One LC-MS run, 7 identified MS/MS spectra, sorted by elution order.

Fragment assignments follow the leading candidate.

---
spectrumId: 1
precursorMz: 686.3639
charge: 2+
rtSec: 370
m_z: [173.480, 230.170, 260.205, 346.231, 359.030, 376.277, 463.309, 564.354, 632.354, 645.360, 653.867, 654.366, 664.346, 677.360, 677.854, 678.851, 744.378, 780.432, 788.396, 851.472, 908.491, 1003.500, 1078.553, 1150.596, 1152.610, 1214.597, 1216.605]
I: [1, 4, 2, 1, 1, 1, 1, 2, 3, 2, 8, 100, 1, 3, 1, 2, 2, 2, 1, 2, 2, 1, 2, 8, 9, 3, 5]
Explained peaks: y1+ +K[+229.1629] 376.277; y2+ +S 463.309; y3+ +T 564.354; y5+ +SE 780.432; y6+ +A 851.472; b6-CH4SO+ 744.378; a2+ 346.231; precursor-CH4SO++ 654.366; precursor-H2O++ 677.360; precursor-NH3++ 677.854; tag ion 230.170
Peptide: [+229.1629]-GSM[+15.9949]ASETSK[+229.1629], 90%
Organism: Chlamydomonas reinhardtii

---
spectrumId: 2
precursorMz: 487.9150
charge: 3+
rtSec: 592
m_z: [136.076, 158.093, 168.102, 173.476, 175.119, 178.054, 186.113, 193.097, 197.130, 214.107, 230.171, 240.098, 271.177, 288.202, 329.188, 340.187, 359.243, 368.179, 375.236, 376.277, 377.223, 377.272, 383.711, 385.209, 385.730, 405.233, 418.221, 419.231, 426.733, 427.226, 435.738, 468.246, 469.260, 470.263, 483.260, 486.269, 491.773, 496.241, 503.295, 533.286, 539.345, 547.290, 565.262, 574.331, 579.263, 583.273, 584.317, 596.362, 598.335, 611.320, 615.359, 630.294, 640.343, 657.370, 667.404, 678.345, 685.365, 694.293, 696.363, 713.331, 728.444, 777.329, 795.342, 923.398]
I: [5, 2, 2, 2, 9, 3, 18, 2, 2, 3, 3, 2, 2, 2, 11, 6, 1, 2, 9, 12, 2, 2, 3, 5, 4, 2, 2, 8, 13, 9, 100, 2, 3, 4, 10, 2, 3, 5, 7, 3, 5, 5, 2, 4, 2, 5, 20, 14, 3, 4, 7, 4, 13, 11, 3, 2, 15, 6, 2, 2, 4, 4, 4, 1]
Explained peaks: y1+ +K[+229.1629] 376.277; y2+ +Y 539.345; y3+ +G 596.362; y4+ +A 667.404; b3+ +[+229.1629]-M[+15.9949]DS 579.263; b4+ +D 694.293; b5+ +T 795.342; b7+ +AG 923.398; b4-CH4SO+ 630.294; b5-H2O+ 777.329; immonium Y 136.076; tag ion 230.171
Peptide: [+229.1629]-M[+15.9949]DSDTAGYK[+229.1629], 90%

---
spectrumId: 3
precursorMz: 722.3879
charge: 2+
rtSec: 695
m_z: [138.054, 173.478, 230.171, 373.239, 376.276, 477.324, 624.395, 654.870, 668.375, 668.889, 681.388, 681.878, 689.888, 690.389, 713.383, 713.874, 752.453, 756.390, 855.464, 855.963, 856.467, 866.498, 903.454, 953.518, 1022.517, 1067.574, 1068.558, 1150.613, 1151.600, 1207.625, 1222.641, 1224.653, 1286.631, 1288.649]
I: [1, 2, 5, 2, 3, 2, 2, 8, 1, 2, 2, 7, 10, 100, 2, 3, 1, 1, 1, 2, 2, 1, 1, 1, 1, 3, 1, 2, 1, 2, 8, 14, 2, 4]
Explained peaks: y1+ +K[+229.1629] 376.276; y2+ +T 477.324; y3+ +F 624.395; y4+ +Q 752.453; y5+ +N 866.498; y7+ +NS 1067.574; b5-CH4SO+ 756.390; b6-CH4SO+ 903.454; precursor-CH4SO++ 690.389; precursor-H2O++ 713.383; precursor-NH3++ 713.874; tag ion 230.171
Peptide: [+229.1629]-M[+15.9949]NSNQFTK[+229.1629], 90%
Organism: Chlamydomonas reinhardtii

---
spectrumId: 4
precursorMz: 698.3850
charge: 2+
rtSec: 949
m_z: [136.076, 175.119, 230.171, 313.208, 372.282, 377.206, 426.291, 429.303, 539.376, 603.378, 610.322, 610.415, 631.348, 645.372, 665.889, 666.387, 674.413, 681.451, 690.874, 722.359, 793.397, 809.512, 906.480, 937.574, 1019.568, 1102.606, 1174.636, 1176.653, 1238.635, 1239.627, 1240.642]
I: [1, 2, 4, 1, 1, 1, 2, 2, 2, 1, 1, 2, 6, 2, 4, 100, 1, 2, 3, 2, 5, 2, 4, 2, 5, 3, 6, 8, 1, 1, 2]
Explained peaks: y1+ +R 175.119; y6+ 722.359; y7+ +A 793.397; y8+ +I 906.480; y9+ +L 1019.568; b1+ +[+229.1629]-M[+15.9949] 377.206; b3+ +LI 603.378; b4+ +A 674.413; b2-CH4SO+ 426.291; b3-CH4SO+ 539.376; b4-CH4SO+ 610.415; b5-CH4SO+ 681.451; b6-CH4SO+ 809.512; b7-CH4SO+ 937.574; precursor-CH4SO++ 666.387; immonium Y 136.076; tag ion 230.171
Peptide: [+229.1629]-M[+15.9949]LIAAQQYGR, 90%

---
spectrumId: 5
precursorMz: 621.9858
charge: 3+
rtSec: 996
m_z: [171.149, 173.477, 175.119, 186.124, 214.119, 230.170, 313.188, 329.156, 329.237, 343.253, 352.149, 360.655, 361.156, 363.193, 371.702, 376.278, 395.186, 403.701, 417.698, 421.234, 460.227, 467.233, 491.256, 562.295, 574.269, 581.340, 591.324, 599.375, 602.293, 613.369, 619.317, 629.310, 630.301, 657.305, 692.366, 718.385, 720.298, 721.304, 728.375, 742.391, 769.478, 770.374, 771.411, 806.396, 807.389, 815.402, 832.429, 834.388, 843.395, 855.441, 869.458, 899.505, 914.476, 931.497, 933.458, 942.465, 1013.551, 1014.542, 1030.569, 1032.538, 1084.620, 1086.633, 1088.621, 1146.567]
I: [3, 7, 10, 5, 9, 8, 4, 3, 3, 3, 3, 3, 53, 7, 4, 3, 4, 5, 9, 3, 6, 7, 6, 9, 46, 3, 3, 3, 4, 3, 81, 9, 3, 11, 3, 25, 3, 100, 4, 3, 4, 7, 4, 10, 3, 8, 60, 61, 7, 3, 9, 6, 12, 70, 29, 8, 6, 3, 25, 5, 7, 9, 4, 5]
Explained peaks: y1+ +R 175.119; y4+ +QST 491.256; y5+ +A 562.295; y6+ +G 619.317; y7+ +V 718.385; y8+ +N 832.429; y9+ +V 931.497; y10+ +V 1030.569; b2+ +[+229.1629]-DD 460.227; b3+ +N 574.269; b4+ +M[+15.9949] 721.304; b5+ +I 834.388; b6+ +V 933.458; b8+ +VN 1146.567; y6-NH3+ 602.293; y8-NH3+ 815.402; y9-NH3+ 914.476; b4-CH4SO+ 657.305; b6-CH4SO+ 869.458; a5+ 806.396; internal-VN-CO 186.124; internal-VN 214.119; internal-VVN 313.188; tag ion 230.170
Peptide: [+229.1629]-DDNM[+15.9949]IVVNVGAQSTR, 99%

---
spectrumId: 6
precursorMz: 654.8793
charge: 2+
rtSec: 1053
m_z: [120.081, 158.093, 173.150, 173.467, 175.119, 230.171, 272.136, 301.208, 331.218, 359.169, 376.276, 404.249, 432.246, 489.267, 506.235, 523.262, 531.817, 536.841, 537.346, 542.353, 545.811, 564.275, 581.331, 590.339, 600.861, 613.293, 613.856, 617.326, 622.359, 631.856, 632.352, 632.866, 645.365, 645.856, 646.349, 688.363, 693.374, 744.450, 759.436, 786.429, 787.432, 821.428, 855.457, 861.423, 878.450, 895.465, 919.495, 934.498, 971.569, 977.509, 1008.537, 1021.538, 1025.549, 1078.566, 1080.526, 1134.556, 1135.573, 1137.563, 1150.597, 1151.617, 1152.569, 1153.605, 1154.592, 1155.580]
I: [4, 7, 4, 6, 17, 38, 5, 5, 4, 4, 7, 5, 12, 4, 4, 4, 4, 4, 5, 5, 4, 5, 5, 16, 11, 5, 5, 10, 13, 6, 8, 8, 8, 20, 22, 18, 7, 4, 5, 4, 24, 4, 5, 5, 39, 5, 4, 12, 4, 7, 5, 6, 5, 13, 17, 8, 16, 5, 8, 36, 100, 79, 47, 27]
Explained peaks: y1+ +R 175.119; y7+ 895.465; y8+ +I 1008.537; b1+ +[+229.1629]-A 301.208; b3+ +IQ 542.353; b7+ 971.569; y1-NH3+ 158.093; y7-NH3+ 878.450; tag ion 230.171
Peptide: [+229.1629]-AIQLTNTYR, 90%
Organism: Chlamydomonas reinhardtii

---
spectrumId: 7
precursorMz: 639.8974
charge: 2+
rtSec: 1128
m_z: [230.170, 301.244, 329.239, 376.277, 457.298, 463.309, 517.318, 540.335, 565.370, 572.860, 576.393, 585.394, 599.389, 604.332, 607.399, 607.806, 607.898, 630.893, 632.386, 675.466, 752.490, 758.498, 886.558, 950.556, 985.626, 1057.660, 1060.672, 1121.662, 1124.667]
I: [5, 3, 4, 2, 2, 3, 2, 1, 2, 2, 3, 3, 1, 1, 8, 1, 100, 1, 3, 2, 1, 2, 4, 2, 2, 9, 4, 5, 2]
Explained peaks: y1+ +K[+229.1629] 376.277; y2+ +S 463.309; y3+ +L 576.393; y4+ +V 675.466; y6+ +QM[+15.9949] 950.556; b1+ +[+229.1629]-V 329.239; b2+ +Q 457.298; b3+ +M[+15.9949] 604.332; y5-CH4SO+ 758.498; y6-CH4SO+ 886.558; b3-CH4SO+ 540.335; b5-CH4SO+ 752.490; a1+ 301.244; precursor-CH4SO++ 607.898; precursor-H2O++ 630.893; tag ion 230.170
Peptide: [+229.1629]-VQM[+15.9949]VLSK[+229.1629], 90%

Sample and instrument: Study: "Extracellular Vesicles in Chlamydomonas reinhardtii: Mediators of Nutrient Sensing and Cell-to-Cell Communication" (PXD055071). The sample comes from Chlamydomonas reinhardtii. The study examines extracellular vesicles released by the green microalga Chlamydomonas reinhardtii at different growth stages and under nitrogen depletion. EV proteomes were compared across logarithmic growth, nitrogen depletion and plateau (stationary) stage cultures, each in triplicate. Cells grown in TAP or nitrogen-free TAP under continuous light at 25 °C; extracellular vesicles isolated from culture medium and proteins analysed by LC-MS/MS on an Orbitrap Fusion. Experimental condition: material: extracellular vesicles from culture medium. Cleaved with trypsin. Precursors were fragmented using HCD; instrument: Orbitrap Fusion.